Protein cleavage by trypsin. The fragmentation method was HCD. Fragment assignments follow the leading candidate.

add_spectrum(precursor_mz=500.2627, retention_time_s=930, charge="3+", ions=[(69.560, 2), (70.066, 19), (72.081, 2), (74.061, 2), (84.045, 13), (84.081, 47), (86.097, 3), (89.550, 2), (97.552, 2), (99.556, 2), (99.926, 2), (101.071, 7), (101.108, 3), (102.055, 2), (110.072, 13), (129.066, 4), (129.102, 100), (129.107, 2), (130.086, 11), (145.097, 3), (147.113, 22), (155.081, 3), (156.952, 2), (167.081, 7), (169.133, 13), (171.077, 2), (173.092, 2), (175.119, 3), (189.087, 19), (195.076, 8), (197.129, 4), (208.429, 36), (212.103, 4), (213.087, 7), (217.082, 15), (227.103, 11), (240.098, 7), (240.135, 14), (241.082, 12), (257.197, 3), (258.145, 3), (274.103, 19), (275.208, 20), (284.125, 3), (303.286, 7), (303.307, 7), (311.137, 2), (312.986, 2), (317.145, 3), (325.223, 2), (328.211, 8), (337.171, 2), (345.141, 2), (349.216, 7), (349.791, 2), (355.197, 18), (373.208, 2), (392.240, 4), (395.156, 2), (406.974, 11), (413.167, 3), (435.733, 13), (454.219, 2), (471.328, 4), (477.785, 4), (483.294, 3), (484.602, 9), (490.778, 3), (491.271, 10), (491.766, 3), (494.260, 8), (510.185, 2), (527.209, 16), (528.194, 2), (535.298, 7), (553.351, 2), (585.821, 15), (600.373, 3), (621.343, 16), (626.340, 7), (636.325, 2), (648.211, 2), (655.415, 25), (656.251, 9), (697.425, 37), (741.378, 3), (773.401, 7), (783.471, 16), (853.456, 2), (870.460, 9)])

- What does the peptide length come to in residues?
  Residue count: 13.

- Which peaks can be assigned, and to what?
  70.066 P immonium
72.081 V immonium
74.061 y1(2+)
84.045 E-H2O immonium
84.081 K-NH3 immonium
101.071 a1
101.108 K immonium
102.055 E immonium
129.102 y1-H2O
130.086 y1-NH3
147.113 y1
240.098 b2-H2O
241.082 b2-NH3
257.197 y2-H2O
275.208 y2
311.137 b3-H2O
325.223 internal KPV
349.216 y6(2+)
355.197 internal EKP
413.167 b4-NH3
477.785 y8(2+)
483.294 y4-H2O
494.260 parent-H2O(3+)
527.209 b5-H2O
528.194 b5-NH3
535.298 y9(2+)
585.821 y10(2+)
600.373 y5
621.343 y11(2+)
656.251 b6-H2O
697.425 y6

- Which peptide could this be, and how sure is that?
  QEATDEKPVPEKK
Estimated confidence: 0.99
Looks chimeric with: SEGAPSPVKK (2+, m/z 500.28): b2 217.082, b3 274.103, b4 345.141, y4 471.328, y6 655.415, y8 783.471